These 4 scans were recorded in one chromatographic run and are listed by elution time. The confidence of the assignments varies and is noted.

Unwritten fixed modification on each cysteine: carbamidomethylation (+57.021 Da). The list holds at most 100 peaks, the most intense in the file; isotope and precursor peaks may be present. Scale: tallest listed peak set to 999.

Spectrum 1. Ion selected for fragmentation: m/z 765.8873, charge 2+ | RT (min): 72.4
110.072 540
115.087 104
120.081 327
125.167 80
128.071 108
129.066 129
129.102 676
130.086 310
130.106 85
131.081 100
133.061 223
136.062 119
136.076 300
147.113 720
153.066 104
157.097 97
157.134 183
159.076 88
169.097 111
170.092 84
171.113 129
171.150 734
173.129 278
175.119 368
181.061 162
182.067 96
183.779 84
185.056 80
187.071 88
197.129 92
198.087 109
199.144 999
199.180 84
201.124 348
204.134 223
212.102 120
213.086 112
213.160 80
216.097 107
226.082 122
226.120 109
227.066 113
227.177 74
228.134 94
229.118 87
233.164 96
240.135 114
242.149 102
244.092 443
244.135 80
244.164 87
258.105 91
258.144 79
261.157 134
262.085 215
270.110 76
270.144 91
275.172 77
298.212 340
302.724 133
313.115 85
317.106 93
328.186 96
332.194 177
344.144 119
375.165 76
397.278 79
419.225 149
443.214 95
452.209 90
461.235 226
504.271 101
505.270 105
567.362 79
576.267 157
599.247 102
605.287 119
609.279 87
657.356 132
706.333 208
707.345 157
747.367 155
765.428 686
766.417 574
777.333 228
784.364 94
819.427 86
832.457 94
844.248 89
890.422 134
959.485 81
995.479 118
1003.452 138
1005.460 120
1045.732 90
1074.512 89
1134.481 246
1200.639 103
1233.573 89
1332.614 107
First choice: VVVVEDISNN(+0.98)EGQK, probability 0.95
What each peak is:
129.102: y1-H2O
130.086: y1-NH3
130.106: y1-H2O isotope
147.113: y1
171.150: a2
199.144: b2
258.144: y2-NH3
275.172: y2
298.212: b3
328.186: internal-VVE
332.194: y3
344.144: internal-VED
397.278: b4
443.214: internal-VVED
461.235: y4
576.267: y5
707.345: y13-H2O++
777.333: y7
890.422: y8
1005.460: y9
1134.481: y10
1233.573: y11
1332.614: y12

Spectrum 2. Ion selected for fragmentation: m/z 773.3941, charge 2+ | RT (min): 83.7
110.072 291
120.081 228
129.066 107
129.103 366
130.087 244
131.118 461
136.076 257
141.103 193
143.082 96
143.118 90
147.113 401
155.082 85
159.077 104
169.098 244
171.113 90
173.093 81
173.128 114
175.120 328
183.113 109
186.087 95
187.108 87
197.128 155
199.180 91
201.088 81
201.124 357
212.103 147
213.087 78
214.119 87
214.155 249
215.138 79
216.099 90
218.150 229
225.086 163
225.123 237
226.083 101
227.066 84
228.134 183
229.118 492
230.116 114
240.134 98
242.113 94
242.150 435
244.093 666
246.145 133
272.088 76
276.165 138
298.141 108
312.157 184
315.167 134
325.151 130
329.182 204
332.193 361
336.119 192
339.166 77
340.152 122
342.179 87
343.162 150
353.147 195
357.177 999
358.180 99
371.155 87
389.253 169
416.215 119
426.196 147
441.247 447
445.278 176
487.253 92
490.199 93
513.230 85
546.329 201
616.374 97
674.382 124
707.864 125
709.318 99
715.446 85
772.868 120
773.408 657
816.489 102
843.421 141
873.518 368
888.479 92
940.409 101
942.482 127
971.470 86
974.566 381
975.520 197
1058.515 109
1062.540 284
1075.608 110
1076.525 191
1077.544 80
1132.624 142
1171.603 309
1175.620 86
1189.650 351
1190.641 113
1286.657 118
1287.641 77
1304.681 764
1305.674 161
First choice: LDNM(+15.99)LVAEGVAGPDK selected as M+1, probability 0.70; else anything else, probability 0.30
What each peak is:
129.103: y1-H2O
130.087: y1-NH3
147.113: y1
201.124: a2
229.118: b2
315.167: a3
325.151: b3-H2O
343.162: b3
416.215: y4
426.196: b4-CH4SO
487.253: y5
490.199: b4
843.421: y9
942.482: y10
1058.515: b10

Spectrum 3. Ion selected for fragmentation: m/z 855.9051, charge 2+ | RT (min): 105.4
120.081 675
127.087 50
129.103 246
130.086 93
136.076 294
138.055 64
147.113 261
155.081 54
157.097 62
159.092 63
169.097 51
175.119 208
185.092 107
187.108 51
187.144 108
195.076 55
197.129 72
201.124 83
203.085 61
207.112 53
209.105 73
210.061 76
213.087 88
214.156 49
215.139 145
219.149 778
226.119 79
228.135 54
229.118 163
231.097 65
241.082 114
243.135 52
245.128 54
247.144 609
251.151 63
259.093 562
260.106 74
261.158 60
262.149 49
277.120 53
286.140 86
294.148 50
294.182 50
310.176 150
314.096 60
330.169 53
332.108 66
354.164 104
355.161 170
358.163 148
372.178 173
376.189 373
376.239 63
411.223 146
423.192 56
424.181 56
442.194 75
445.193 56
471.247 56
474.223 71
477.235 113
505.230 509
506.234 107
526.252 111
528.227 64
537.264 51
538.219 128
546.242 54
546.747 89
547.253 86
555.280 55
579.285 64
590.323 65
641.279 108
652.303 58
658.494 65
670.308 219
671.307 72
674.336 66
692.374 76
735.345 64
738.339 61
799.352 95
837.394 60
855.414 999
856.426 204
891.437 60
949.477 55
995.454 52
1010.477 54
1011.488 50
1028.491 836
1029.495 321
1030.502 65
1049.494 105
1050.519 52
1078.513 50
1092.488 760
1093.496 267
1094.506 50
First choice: FVEEIPGAESIDEM(+15.99)K selected as M+1, probability 0.99
What each peak is:
120.081: Imm-F
129.103: y1-H2O
130.086: y1-NH3
147.113: y1
219.149: a2
226.119: internal-PGA
247.144: b2
277.120: y2-NH3
294.148: y2
330.169: internal-ESI
354.164: internal-EEI-H2O
355.161: internal-PGAE
358.163: internal-VEE
372.178: internal-EEI
376.189: b3
423.192: y3
442.194: internal-PGAES
445.193: internal-ESID
471.247: internal-VEEI
474.223: y4-CH4SO
477.235: a4
505.230: b4
506.234: b4 isotope
538.219: y4
546.747: y10++
547.253: y10++ isotope
555.280: internal-PGAESI
674.336: y6-CH4SO
738.339: y6
1028.491: y10-CH4SO
1029.495: y10-CH4SO isotope
1030.502: y10-CH4SO 2nd isotope
1092.488: y10
1093.496: y10 isotope
1094.506: y10 2nd isotope

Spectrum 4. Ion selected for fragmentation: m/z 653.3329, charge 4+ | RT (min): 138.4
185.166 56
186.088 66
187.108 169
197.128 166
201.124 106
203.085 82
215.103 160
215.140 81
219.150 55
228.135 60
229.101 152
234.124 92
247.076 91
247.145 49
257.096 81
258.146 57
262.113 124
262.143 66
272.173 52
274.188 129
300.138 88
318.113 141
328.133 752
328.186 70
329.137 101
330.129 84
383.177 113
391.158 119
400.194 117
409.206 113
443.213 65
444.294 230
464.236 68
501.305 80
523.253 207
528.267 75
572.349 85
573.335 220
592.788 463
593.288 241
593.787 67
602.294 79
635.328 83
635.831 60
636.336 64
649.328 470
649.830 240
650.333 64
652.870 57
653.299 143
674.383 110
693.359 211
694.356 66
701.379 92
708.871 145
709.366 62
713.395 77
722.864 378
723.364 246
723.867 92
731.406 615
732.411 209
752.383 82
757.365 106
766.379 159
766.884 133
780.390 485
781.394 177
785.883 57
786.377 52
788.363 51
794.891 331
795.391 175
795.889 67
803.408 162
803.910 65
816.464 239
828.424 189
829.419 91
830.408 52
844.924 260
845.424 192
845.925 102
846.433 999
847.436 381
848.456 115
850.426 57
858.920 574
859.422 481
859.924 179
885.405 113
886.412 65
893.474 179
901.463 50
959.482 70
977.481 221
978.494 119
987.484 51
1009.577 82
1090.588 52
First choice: GARDERIEQELFSGQLSGINFDK selected as M+1, probability 0.99
What each peak is:
258.146: internal-LSG
262.143: y2
400.194: b4
409.206: y3
464.236: b8++
523.253: y4
528.267: b9++
592.788: b10++
593.288: b10++ isotope
593.787: b10++ 2nd isotope
649.328: b11++
649.830: b11++ isotope
650.333: b11++ 2nd isotope
693.359: y6
694.356: y6 isotope
722.864: b12++
723.364: b12++ isotope
723.867: b12++ 2nd isotope
766.379: b13++
766.884: b13++ isotope
780.390: y7
781.394: y7 isotope
785.883: b14-H2O++
794.891: b14++
795.391: b14++ isotope
795.889: b14++ 2nd isotope
858.920: b15++
859.422: b15++ isotope
859.924: b15++ 2nd isotope
893.474: y8
987.484: b18++

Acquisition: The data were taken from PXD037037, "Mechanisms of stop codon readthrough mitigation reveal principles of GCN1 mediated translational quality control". The study covers Caenorhabditis elegans and Homo sapiens. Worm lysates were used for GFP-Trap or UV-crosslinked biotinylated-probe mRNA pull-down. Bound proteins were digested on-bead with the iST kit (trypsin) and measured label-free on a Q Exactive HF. Digestion protease: trypsin. MS instrument: Q Exactive HF | fragmentation: HCD.